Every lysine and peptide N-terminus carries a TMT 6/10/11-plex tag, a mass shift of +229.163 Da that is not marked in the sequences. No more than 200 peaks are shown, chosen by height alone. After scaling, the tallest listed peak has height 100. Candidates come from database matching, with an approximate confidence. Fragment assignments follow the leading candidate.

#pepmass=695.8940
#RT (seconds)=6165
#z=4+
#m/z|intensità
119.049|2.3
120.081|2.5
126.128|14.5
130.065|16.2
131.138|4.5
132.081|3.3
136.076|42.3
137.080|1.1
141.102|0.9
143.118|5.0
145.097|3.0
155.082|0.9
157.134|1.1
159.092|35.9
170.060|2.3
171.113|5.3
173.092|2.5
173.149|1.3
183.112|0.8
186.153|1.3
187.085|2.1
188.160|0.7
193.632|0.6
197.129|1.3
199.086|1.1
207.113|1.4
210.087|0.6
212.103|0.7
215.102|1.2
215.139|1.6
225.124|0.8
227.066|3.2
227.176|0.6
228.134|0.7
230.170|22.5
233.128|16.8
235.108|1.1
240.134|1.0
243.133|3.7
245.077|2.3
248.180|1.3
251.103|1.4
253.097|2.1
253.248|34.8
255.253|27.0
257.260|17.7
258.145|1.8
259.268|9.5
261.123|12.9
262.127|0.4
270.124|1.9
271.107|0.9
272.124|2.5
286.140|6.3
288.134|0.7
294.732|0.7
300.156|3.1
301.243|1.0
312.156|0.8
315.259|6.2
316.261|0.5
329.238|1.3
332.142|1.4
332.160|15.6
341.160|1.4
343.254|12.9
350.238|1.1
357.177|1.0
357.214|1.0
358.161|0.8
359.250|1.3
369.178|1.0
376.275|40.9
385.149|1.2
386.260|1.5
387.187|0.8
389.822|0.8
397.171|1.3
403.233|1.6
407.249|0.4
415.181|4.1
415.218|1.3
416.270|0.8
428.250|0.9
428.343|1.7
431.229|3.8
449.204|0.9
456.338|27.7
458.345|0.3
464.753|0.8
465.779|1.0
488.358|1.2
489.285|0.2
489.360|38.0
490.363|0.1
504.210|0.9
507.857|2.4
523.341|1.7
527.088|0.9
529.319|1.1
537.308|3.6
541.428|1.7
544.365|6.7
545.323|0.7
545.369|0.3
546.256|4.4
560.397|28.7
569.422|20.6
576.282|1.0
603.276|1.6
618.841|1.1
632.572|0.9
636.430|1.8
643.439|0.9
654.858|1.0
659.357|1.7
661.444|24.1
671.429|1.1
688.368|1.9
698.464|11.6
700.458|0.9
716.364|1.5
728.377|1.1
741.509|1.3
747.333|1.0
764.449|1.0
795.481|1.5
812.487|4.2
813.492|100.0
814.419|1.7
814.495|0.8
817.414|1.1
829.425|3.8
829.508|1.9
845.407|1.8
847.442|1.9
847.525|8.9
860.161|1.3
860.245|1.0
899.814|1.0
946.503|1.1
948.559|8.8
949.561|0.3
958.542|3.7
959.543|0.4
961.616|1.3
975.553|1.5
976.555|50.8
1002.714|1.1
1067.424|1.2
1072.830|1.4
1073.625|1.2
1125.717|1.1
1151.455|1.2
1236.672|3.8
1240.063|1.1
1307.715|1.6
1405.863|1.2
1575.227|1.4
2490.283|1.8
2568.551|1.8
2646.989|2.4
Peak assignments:
* 376.275 = y(1)
* 489.360 = y(2)
* 560.397 = y(3)
* 661.444 = y(4)
* 847.525 = y(5)
* 343.254 = b(1)
* 456.338 = b(2)
* 569.422 = b(3)
* 698.464 = b(4)
* 813.492 = b(5)
* 976.555 = b(6)
* 1236.672 = b(8)
* 1307.715 = b(9)
* 359.250 = y(1)-NH3
* 643.439 = y(4)-H2O
* 829.508 = y(5)-H2O
* 795.481 = b(5)-H2O
* 958.542 = b(6)-H2O
* 315.259 = a(1)
* 428.343 = a(2)
* 541.428 = a(3)
* 948.559 = a(6)
* 143.118 = int(AV-CO)
* 145.097 = int(TA-CO)
* 155.082 = int(TA-H2O)
* 171.113 = int(AV)
* 173.092 = int(TA)
* 207.113 = int(YA-CO)
* 215.102 = int(VD)
* 215.139 = int(IE-CO)
* 225.124 = int(IE-H2O)
* 227.066 = int(ED-H2O)
* 227.176 = int(LI)
* 233.128 = int(YP-CO)
* 235.108 = int(YA)
* 243.133 = int(IE)
* 245.077 = int(ED)
* 261.123 = int(YP)
* 270.124 = int(WT-H2O)
* 272.124 = int(VDG)
* 286.140 = int(AVD)
* 288.134 = int(WT)
* 300.156 = int(GLE)
* 332.160 = int(PYA)
* 358.161 = int(IED)
* 415.181 = int(DGLE)
* 431.229 = int(PYAV)
* 449.204 = int(YAVD)
* 546.256 = int(PYAVD)
* 603.276 = int(PYAVDG)
* 136.076 = imm(Y)
* 159.092 = imm(W)
* 230.170 = tag ion
* 126.128 = tag reporter
* 131.138 = tag reporter
* 137.080 = imm(Y) M+1
* 262.127 = int(YP) M+1
* 316.261 = a(1) M+1
* 490.363 = y(2) M+1
* 814.495 = b(5) M+1
* 949.561 = a(6) M+1
* 959.543 = b(6)-H2O M+1
Peptide candidates:
1. LLIEDYPYAVDGLEIWTAIK (prob. 99%)
Molecular formula: C127[13C]8H208N24[15N]2O36; Calculated mass: 2779.5454 Da; Explained intensity: 73%; Backbone bonds with an ion: 13 of 19; Observed mass: 2779.547 Da

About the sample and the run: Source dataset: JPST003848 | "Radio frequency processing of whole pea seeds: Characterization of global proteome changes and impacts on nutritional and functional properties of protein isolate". The biological source of the sample is Lathyrus oleraceus subsp. oleraceus. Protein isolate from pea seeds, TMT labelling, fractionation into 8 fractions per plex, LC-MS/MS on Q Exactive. Recorded for this sample: material: seed protein isolate. Protease for the digest: trypsin. The experiment used Q Exactive as its mass spectrometer.